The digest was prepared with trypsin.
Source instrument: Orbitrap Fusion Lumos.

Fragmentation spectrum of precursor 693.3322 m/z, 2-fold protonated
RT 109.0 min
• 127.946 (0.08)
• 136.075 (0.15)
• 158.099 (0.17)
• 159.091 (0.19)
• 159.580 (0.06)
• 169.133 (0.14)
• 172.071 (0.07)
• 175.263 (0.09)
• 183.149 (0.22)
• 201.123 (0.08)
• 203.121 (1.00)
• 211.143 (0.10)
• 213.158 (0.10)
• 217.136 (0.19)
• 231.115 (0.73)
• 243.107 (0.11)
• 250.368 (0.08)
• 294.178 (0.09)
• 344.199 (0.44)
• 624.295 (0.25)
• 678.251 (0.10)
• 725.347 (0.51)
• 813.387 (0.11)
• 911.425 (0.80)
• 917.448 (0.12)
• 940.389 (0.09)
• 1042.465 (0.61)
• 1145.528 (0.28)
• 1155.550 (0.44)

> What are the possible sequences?
MVLMWTSGDAFK, 99%

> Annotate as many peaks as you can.
294.178 y2 | 624.295 y6 | 725.347 y7 | 911.425 y8 | 1042.465 y9 | 1155.550 y10 | 231.115 b2 | 344.199 b3 | 203.121 a2 | 213.158 internal VL | 159.091 imm(W)

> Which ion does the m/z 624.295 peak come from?
The peak at m/z 624.295 is y6: the last 6 residues (SGDAFK), charge 1+.

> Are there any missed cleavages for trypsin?
It has none.